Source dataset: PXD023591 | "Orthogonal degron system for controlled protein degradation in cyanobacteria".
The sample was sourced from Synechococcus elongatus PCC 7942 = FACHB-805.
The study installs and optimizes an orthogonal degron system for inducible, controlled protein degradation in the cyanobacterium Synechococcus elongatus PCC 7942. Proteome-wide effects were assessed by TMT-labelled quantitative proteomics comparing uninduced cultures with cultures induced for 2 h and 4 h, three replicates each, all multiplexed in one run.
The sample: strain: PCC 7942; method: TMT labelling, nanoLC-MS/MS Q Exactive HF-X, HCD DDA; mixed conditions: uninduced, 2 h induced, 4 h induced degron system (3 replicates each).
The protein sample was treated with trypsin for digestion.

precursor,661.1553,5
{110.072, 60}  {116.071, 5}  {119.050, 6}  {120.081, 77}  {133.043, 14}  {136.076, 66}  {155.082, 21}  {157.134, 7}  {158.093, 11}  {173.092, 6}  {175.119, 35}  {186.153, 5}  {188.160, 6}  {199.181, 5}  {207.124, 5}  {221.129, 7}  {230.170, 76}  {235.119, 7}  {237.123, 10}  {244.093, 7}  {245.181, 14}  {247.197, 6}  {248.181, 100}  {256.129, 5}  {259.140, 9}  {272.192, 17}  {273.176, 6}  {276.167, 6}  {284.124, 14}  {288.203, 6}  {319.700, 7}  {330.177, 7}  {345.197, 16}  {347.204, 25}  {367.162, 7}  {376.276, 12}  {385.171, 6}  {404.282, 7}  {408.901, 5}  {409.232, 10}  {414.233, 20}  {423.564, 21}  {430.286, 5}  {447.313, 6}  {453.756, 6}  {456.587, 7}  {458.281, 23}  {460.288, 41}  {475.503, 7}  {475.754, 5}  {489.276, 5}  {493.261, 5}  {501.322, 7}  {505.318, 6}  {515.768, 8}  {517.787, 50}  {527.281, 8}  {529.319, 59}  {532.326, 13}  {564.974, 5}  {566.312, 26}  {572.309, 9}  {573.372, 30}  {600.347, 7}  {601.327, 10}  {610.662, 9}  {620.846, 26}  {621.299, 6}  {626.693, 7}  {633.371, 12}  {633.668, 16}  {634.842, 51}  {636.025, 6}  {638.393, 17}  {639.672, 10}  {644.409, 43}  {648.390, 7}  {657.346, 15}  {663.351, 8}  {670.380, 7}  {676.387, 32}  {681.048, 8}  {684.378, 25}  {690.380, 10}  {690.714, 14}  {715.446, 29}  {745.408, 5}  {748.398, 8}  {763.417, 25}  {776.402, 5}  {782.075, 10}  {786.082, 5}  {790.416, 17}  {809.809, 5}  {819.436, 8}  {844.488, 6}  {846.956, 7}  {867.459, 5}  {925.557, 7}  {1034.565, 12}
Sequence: [TMT6plex]-REFMLAGPHVPDLHSAIQDNEAALLATR
Conf.: secure, 99%
Formula: C142[13C]4H234N41[15N]O43S
Calculated monoisotopic mass: 3300.7240 Da
Mass error: +4.9 ppm
Intensity explained: 51%
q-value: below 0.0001
Order taken from the database: R1-L5, P11-D12, I17-D19
Ions assigned: 110.072: imm. H; 120.081: imm. F; 155.082: internal GP; 158.093: y1-NH3+; 173.092: internal AT; 175.119: y1+; 207.124: internal PH-CO; 230.170: tag ion; 235.119: internal PH; 244.093: internal QD; 259.140: y2-NH3+; 276.167: y2+; 330.177: y3-NH3+; 347.204: y3+; 414.233: y8-NH3++; 423.564: b9+++; 453.756: b5++; 456.587: b10+++; 460.288: y4+; 489.276: b6++; 517.787: b7++; 527.281: b12+++; 564.974: b13+++; 566.312: b8++; 573.372: y5+; 610.662: b14+++; 621.299: internal PDLHSA; 634.842: b9++; 639.672: b15+++; 644.409: y6+; 663.351: b16+++; 684.378: b10++; 715.446: y7+; 776.402: b4-NH3+; 782.075: b19+++; 790.416: b12++; 844.488: y8+; 846.956: b13++; 1034.565: b7+